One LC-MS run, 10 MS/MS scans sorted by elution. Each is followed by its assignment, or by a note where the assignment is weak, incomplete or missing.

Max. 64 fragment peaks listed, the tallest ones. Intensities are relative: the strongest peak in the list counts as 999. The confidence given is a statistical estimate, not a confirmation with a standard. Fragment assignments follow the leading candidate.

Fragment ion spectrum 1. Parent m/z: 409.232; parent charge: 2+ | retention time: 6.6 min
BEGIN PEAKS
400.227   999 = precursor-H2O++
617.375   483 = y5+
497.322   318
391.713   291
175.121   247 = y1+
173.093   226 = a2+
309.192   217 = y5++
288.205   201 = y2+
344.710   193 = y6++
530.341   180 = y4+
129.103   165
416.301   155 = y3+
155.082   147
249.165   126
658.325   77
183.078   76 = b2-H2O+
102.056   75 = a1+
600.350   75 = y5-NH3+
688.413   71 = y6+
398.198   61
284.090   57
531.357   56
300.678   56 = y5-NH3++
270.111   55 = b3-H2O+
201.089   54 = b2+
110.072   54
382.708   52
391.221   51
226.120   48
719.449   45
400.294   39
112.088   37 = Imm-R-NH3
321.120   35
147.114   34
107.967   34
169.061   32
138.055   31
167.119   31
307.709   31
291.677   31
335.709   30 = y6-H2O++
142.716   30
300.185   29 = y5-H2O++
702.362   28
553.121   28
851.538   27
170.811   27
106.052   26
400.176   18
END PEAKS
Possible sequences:
1) EASNKLR [99%]
Monoisotopic mass: 816.4454 Da | Measured neutral mass: 816.449 Da

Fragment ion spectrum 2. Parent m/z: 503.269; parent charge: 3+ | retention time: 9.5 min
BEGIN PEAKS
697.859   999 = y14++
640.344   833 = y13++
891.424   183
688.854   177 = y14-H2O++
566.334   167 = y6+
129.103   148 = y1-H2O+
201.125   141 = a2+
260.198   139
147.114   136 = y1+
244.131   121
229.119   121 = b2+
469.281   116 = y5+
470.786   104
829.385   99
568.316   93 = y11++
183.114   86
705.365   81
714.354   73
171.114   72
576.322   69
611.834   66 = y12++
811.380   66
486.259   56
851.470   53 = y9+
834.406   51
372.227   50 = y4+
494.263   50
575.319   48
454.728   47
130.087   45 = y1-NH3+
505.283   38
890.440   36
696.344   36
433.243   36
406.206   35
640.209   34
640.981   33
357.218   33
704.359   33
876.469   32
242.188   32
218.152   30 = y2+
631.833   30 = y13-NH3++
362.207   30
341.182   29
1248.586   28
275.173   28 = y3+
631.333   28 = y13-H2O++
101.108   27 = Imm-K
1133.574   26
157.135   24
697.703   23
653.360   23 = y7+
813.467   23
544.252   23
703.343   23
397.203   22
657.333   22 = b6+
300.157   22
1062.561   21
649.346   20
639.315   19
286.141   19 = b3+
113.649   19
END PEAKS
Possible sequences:
1) LDGSQRPTSPPPGAK [99%]
Monoisotopic mass: 1506.7791 Da | Measured neutral mass: 1506.785 Da
Probable co-eluting peptide: LGEEAAASGAK (2+, m/z 502.26): 171.11 -> b2+; 300.16 -> b3+; 362.21 -> y4+; 433.24 -> y5+; 575.32 -> y7+; 704.36 -> y8+

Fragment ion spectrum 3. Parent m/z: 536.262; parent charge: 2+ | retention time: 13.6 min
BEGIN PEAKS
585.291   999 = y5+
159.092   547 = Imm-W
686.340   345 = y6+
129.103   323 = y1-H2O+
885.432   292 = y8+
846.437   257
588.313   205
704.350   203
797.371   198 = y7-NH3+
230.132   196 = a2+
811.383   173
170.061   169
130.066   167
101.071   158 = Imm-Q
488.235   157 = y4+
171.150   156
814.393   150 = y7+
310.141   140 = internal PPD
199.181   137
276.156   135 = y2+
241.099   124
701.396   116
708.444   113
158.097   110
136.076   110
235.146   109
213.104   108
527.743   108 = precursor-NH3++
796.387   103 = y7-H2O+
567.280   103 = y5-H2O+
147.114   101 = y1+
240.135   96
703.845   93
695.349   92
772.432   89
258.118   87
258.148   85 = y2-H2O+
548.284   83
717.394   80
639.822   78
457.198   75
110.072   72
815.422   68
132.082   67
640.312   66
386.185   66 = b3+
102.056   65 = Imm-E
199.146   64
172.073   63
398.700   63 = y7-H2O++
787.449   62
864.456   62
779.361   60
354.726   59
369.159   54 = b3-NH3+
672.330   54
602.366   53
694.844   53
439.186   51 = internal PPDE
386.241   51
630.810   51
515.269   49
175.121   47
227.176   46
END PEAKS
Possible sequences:
1) WAQTPPDEK [99%]
Monoisotopic mass: 1070.5033 Da | Measured neutral mass: 1070.509 Da

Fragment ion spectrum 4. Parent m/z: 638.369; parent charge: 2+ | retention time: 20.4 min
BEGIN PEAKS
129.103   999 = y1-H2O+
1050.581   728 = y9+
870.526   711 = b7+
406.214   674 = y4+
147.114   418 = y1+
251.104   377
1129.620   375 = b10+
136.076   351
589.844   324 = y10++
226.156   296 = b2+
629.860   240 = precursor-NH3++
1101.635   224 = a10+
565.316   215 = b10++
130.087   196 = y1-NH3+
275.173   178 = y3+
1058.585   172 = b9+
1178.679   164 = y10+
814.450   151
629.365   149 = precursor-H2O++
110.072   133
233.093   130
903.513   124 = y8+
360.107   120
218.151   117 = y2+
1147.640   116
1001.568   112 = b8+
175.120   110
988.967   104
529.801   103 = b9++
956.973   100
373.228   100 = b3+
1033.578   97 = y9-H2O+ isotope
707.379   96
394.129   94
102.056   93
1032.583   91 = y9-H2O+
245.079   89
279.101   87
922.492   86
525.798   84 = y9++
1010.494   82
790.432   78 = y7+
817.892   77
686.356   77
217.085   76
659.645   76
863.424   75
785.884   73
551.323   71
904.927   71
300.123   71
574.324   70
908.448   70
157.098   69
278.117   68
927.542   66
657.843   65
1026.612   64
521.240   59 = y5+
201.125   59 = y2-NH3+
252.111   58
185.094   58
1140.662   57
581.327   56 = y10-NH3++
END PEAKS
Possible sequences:
1) PKFIRIDMGAK [99%]
Monoisotopic mass: 1274.7169 Da | Measured neutral mass: 1274.723 Da

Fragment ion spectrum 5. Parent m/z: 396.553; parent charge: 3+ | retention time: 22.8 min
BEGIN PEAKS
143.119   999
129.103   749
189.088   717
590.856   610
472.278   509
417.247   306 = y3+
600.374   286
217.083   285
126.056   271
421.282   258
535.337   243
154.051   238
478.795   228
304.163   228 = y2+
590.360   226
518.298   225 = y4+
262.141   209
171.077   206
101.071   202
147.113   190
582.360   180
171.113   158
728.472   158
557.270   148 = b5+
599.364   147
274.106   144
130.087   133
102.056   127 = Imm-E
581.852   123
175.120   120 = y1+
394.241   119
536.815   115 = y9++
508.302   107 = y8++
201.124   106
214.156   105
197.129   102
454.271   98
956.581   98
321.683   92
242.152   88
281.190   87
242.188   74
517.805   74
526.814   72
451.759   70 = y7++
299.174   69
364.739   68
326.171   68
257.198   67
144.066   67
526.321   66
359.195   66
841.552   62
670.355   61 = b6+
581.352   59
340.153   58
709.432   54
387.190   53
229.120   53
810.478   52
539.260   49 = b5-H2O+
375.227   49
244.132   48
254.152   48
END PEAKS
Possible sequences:
1) DGIRDLTIER [90%]
Monoisotopic mass: 1186.6306 Da | Measured neutral mass: 1186.637 Da
Probable co-eluting peptide: SEGLQLDLKKPLDK (4+, m/z 396.73): 147.11 -> y1+; 217.08 -> b2+; 262.14 -> y2+; 274.11 -> b3+; 375.23 -> y3+; 387.19 -> b4+; 472.28 -> y4+; 600.37 -> y5+; 728.47 -> y6+; 841.55 -> y7+; 956.58 -> y8+

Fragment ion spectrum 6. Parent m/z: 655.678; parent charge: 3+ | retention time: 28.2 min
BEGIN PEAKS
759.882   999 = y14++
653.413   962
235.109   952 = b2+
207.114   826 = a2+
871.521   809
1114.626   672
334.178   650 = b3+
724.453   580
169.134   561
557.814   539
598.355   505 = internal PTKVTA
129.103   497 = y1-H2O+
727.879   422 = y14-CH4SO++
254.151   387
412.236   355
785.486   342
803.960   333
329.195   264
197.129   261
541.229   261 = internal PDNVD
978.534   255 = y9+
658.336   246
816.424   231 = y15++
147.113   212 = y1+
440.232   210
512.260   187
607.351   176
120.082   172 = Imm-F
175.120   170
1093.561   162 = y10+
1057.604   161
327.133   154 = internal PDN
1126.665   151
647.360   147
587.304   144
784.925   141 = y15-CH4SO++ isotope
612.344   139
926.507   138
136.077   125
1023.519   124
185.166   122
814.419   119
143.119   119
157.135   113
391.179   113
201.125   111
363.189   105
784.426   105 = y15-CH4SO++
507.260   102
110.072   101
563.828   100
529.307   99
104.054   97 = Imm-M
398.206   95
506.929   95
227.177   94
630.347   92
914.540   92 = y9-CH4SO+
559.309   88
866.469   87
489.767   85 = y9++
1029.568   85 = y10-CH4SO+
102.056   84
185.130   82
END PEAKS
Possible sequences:
1) SFVLPDNVDPTKVTASM(ox)K [90%]
Monoisotopic mass: 1963.9925 Da | Measured neutral mass: 1964.012 Da

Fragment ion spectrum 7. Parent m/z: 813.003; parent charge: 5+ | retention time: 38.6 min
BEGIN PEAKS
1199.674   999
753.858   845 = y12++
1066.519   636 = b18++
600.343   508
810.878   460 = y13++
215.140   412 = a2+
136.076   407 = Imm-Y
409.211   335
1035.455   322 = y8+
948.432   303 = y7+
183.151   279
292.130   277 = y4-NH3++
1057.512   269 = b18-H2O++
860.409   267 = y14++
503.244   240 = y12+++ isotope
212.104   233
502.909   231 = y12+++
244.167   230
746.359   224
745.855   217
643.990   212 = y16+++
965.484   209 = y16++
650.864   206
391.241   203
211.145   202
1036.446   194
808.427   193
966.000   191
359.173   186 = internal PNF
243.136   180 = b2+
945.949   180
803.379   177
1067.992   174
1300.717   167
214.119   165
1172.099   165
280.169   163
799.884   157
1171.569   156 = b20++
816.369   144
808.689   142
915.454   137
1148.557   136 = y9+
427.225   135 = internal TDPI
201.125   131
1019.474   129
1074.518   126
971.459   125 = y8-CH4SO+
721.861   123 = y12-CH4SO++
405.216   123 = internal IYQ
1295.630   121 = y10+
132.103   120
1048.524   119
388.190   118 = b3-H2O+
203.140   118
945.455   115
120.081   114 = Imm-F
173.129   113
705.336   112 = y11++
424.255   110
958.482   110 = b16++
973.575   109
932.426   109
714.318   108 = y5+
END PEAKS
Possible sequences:
1) EIYQPWHTFKDNVGISTDPIVNPNFISPHNFM(ox)MR [50%]
2) EIYQPWHTFKDNVGISTDPIVNPNFISPHNFMM(ox)R [40%]
These differ only in where the modification sits.
Measured neutral mass: 4059.979 Da

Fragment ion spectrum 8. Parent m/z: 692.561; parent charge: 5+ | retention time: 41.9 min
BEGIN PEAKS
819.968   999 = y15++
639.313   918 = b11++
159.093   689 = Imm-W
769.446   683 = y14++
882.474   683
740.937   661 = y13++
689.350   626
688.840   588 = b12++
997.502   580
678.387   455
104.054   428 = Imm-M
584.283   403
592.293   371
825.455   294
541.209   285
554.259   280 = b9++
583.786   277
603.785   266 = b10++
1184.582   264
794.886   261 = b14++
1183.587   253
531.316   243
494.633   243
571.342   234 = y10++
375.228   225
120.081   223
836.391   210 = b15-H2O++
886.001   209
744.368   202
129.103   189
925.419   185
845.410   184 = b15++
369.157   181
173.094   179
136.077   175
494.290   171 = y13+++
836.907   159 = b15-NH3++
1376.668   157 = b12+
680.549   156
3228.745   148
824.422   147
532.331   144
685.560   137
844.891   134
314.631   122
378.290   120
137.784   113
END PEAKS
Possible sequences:
1) ERGWNTPHEVAVPDTMTGPELLALLDVGRER [90%]
Monoisotopic mass: 3457.7412 Da | Measured neutral mass: 3457.769 Da
Probable co-eluting peptide: EAWDGFFGVVEK (2+, m/z 692.34): 375.23 -> y3+; 531.32 -> y5+; 678.39 -> y6+; 825.46 -> y7+; 882.47 -> y8+; 997.50 -> y9+; 1183.59 -> y10+

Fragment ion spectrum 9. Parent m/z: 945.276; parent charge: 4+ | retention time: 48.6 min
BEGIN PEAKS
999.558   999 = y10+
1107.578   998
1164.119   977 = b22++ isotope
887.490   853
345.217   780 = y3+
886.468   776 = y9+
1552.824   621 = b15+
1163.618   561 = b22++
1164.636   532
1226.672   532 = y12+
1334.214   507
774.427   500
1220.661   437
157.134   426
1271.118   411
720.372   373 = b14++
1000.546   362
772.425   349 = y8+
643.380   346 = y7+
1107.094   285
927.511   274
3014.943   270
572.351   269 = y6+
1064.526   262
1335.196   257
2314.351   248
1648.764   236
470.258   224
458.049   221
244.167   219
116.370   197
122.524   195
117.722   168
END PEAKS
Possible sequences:
1) FTNALTTHPVTGQALPKYGTNILINILNEAGGLPTK [90%]
Monoisotopic mass: 3777.0465 Da | Measured neutral mass: 3777.075 Da

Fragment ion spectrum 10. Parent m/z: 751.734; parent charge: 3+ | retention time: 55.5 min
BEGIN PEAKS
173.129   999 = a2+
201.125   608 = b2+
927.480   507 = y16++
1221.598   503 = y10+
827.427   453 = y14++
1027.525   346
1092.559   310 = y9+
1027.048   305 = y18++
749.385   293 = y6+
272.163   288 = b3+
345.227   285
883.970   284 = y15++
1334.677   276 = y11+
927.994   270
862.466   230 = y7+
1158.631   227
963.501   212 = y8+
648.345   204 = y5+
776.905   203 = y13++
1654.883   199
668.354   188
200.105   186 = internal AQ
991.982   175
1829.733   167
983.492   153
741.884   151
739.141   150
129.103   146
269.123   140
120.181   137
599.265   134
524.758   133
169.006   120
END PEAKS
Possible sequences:
1) SLAQSITAFLEETLTSEKER [99%]
Monoisotopic mass: 2252.1536 Da | Measured neutral mass: 2252.180 Da

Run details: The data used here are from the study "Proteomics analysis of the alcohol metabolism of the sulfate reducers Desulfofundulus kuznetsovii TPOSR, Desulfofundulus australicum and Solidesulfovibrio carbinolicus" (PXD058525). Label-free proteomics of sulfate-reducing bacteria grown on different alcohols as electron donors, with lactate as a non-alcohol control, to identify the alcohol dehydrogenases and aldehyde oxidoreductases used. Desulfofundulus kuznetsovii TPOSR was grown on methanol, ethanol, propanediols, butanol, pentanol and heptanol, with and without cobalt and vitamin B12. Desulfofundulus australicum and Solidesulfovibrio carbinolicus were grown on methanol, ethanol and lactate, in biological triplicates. The sample: material: cells; genotype: wild type; treatment: electron donor: methanol; dose: 20 mM; medium: sulfate basal medium with cobalt and vitamin B12; time: mid-exponential phase. Protein digestion was performed with trypsin. Instrument and fragmentation method: Orbitrap Exploris 480, HCD.